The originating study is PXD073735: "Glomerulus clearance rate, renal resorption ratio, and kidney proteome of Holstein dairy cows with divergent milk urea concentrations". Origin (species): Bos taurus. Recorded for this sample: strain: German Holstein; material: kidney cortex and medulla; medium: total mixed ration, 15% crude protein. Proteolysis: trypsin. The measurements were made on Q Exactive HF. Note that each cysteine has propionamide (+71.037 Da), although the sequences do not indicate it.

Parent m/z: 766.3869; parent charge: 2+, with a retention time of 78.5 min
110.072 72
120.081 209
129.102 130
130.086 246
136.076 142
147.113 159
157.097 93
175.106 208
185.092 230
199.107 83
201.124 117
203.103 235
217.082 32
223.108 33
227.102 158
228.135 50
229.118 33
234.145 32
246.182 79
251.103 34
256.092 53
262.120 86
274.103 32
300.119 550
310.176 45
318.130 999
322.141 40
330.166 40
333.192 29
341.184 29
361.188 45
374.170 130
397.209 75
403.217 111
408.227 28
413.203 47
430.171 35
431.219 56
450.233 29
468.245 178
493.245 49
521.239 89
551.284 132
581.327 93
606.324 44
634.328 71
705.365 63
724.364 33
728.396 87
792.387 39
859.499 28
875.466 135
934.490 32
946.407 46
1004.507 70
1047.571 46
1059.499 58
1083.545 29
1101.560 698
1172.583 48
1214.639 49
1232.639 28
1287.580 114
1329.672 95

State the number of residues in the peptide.
13 residues long.

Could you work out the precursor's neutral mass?
Neutral mass = 2 × (m/z − 1.00728) = 1530.759 Da.

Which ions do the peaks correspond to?
120.08 [immonium F], 129.10 [y1-H2O], 130.09 [y1-NH3], 136.08 [immonium Y], 147.11 [y1], 175.11 [a2], 185.09 [b2-H2O], 199.11 [int. PE-CO], 201.12 [int. DL-CO], 203.10 [b2], 217.08 [int. TD], 223.11 [int. SY-CO], 227.10 [int. PE], 229.12 [int. DL], 251.10 [int. SY], 300.12 [b3-H2O], 310.18 [y2], 318.13 [b3], 322.14 [int. ASY], 330.17 [int. TDL], 374.17 [int. PEF], 397.21 [y3], 408.23 [int. FFI], 413.20 [b4-H2O], 450.23 [y4-H2O], 468.25 [y4], 521.24 [int. PEFF], 551.28 [y9 2+], 581.33 [y5], 634.33 [int. PEFFI], 705.37 [int. PEFFIA], 728.40 [y6], 875.47 [y7], 1004.51 [y8], 1083.55 [y9-H2O], 1101.56 [y9], 1214.64 [y10], 1329.67 [y11]

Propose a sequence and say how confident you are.
TTDLPEFFIASYK - near certain

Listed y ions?
y1, y2, y3, y4, y5, y6, y7, y8, y9, y10 and y11.

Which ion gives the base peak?
m/z 318.130 represents b3, namely the first 3 residues (TTD), charge 1+.